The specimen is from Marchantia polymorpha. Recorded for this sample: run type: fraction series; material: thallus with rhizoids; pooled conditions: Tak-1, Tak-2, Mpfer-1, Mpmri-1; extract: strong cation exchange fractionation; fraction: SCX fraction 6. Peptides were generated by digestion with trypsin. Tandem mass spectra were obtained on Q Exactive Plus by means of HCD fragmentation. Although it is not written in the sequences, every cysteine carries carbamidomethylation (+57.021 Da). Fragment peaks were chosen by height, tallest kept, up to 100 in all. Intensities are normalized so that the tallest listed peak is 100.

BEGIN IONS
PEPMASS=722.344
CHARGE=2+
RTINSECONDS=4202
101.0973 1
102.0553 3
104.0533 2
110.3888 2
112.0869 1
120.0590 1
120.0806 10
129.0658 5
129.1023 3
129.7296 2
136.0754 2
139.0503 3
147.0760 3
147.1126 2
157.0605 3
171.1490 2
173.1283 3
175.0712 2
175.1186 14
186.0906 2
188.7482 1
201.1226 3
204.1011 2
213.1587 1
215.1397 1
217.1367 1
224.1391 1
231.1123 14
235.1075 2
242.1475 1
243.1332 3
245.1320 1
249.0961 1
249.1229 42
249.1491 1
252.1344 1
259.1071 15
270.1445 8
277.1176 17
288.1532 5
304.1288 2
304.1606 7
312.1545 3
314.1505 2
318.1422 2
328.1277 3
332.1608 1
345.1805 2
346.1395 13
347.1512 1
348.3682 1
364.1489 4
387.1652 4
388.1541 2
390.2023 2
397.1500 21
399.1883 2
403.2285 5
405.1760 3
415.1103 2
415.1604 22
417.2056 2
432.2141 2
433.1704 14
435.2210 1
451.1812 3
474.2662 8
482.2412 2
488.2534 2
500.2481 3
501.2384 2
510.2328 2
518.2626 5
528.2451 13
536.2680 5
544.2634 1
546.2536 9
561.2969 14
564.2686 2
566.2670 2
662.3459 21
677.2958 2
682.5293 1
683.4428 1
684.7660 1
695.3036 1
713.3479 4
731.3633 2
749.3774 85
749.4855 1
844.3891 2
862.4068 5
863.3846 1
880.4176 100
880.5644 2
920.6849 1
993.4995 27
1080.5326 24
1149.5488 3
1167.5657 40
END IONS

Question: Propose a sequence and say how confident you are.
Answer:
  EFSSLMSTSAVER (firm)

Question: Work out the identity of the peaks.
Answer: y8 880.4176; y7 749.3774; a2 249.1229; y11 1167.5657; y9 993.4995; y10 1080.5326; y6 662.3459; b2 277.1176; b2-H2O 259.1071; y1 175.1186; b4-H2O 433.1704; y5 561.2969; b3-H2O 346.1395; imm(F) 120.0806; b5-H2O 546.2536; y4 474.2662; internal SSL-H2O 270.1445; y2 304.1606; internal SSL 288.1532; a5 536.2680; y8-H2O 862.4068; y3 403.2285; b3 364.1489; a1 102.0553; internal SL 201.1226; internal SS-CO 147.0760; b4 451.1812; internal SL-CO 173.1283; internal SS-H2O 157.0605; y11-H2O 1149.5488; b5 564.2686; internal FS 235.1075; internal SS 175.0712; b6-H2O 677.2958; y7-H2O 731.3633; imm(M) 104.0533; internal SLM-H2O 314.1505; y9-H2O++ 488.2534; b6 695.3036; y8-NH3 863.3846; imm(R-NH3) 112.0869; internal FSSL 435.2210; internal LM 245.1320; internal SLM 332.1608; internal LM-CO 217.1367